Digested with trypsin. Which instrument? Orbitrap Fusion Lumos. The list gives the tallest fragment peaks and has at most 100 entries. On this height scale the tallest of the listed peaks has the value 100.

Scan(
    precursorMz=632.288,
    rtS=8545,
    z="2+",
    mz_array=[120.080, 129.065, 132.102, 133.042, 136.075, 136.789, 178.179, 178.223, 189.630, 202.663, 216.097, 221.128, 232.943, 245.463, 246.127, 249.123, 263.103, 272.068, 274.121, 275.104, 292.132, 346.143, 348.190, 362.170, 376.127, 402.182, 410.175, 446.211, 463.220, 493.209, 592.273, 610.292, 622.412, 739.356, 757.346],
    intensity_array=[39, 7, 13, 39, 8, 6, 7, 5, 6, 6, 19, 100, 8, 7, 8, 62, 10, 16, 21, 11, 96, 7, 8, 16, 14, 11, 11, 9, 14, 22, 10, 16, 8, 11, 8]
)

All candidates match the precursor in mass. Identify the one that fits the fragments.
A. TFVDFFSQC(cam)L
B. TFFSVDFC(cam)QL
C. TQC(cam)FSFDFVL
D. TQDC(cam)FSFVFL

(A)
The b and y ion matches total 7 for A, 2 for B, 1 for C and 1 for D.

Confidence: firm
Ions assigned:
- a2, 221.128
- y2, 292.132
- b2, 249.123
- Imm-C(cam), 133.042
- Imm-F, 120.080
- y2-H2O, 274.121
- SQ internal, 216.097
- b5, 610.292
- FVD internal, 362.170
- b4, 463.220
- SQC(cam) internal, 376.127
- y1, 132.102
- y3-H2O, 402.182
- b6-H2O, 739.356
- b5-H2O, 592.273
- DF internal, 263.103
- b3, 348.190
- b6, 757.346